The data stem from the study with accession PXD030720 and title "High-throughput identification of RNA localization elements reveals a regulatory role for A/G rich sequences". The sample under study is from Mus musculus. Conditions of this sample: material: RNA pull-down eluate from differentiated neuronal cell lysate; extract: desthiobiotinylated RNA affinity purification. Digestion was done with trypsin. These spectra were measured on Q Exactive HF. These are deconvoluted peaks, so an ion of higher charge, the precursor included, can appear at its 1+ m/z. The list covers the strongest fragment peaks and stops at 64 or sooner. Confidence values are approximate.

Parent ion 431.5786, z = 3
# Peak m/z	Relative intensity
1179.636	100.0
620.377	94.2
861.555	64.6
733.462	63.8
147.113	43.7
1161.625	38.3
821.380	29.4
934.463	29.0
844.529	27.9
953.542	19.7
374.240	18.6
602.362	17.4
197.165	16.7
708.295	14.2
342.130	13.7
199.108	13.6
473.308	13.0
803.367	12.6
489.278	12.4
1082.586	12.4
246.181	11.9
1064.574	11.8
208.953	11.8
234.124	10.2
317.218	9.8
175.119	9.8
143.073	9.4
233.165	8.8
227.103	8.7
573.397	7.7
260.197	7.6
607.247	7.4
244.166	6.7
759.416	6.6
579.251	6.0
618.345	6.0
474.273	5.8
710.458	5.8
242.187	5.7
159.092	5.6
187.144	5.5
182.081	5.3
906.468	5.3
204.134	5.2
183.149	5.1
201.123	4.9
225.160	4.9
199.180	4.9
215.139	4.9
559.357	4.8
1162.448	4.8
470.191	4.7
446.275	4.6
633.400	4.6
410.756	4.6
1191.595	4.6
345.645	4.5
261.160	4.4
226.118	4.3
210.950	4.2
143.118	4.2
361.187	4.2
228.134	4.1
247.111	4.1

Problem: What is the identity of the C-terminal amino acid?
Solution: Lysine (K).

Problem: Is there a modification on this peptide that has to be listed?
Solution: No modification to report.

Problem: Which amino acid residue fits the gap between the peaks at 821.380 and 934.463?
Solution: The match is leucine or isoleucine (L/I): gap 113.083, residue mass 113.084.

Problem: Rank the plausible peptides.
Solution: IPEDQHTLLVK
Match confidence: 99%

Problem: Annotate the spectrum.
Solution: y1 147.113, a2 183.149, y2 246.181, int(PED) 342.130, y7-H2O²⁺ 410.756, int(PEDQ) 470.191, y5 573.397, int(PEDQH) 607.247, int(PEDQHT) 708.295, y6 710.458, b7-H2O 803.367, b7 821.380, a8 906.468, b8 934.463, y8 953.542, y9-H2O 1064.574, y9 1082.586, y10-H2O 1161.625, y10 1179.636

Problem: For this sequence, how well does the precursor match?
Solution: theoretical_mz=431.5785; error=+0.3 ppm.